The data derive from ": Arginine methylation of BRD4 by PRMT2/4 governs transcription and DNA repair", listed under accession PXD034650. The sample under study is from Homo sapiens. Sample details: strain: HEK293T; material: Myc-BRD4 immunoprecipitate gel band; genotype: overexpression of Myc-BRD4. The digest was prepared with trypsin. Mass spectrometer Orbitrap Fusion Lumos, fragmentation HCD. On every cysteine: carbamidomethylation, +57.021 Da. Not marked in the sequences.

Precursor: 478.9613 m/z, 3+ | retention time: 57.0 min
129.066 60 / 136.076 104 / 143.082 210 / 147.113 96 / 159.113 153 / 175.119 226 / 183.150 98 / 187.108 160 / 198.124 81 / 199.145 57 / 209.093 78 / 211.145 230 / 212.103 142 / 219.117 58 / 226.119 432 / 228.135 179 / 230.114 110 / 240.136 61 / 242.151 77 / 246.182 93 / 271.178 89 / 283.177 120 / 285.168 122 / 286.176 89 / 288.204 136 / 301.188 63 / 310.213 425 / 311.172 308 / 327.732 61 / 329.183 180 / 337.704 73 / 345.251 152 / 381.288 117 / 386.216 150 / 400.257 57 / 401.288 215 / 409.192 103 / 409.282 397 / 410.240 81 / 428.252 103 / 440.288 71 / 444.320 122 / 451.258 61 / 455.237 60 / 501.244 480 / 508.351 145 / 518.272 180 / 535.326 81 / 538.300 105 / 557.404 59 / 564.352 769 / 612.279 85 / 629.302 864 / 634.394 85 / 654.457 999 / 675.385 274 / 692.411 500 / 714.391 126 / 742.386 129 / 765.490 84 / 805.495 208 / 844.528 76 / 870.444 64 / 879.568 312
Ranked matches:
1. AASVVQPQPLVVVK, secure, 99%
Modifications: none | Precursor mass error: +1.0 ppm | Cleavages seen: 11 of 13 | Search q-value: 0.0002 | Order not fixed by the main ion series: P7-Q8
Identified fragments: 143.082: b2, 147.113: y1, 212.103: b3-18, 230.114: b3, 246.182: y2, 286.176: SVV internal, 301.188: a4, 310.213: PLV internal, 311.172: b4-18, 327.732: y6^2, 329.183: b4, 345.251: y3, 400.257: a5, 409.282: PLVV internal, 410.240: b5-18, 428.252: b5, 440.288: y8^2, 444.320: y4, 508.351: PLVVV internal, 535.326: PQPLV internal, 538.300: b6-18, 557.404: y5, 634.394: PQPLVV internal, 654.457: y6, 765.490: y7-17, 879.568: y8